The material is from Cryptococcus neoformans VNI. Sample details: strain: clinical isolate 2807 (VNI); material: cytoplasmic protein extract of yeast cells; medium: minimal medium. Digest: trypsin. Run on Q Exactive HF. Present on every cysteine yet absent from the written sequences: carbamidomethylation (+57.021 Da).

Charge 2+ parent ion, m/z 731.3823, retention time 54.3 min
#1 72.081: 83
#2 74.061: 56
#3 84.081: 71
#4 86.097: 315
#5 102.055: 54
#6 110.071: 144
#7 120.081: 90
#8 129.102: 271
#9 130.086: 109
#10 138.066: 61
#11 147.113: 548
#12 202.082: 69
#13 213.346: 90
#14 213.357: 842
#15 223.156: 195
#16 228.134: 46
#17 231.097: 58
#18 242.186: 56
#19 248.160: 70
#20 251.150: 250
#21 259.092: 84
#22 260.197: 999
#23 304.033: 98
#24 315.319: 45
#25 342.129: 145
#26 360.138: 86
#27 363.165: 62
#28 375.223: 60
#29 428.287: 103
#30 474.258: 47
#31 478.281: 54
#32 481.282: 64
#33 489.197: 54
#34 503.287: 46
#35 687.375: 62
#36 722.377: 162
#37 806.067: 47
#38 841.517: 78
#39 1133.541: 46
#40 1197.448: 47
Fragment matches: y_1 +K at 147.113; y_2 +I at 260.197; y_3 +D at 375.223; y_4 +Q at 503.287; y_7 +PIK at 841.517; y_8²⁺ +N at 478.281; b_2 +EE at 259.092; b_3 +T at 360.138; y_1-H2O at 129.102; y_1-NH3 at 130.086; y_2-H2O at 242.186; b_3-H2O at 342.129; b_4-H2O at 489.197; a_1 at 102.055; a_2 at 231.097; p-H2O²⁺ at 722.377; int(TFN) at 363.165; imm(T) at 74.061; imm(K-NH3) at 84.081; imm(L/I) at 86.097; imm(F) at 120.081
Ranked matches:
  EETFNPIKQDIK 0.99
Modified residues: none
Formula: C65H104N16O22
Calculated mass: 1460.7511 Da
Precursor mass error: -0.7 ppm
Intensity explained: 59%
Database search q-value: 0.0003
Source protein: Inorganic pyrophosphatase (CNAG_02545, J9VM09)
Location: 85-96
Protein's organism: Cryptococcus neoformans
Measured neutral mass: 1460.750 Da
Residues the ladder does not order: P6-K8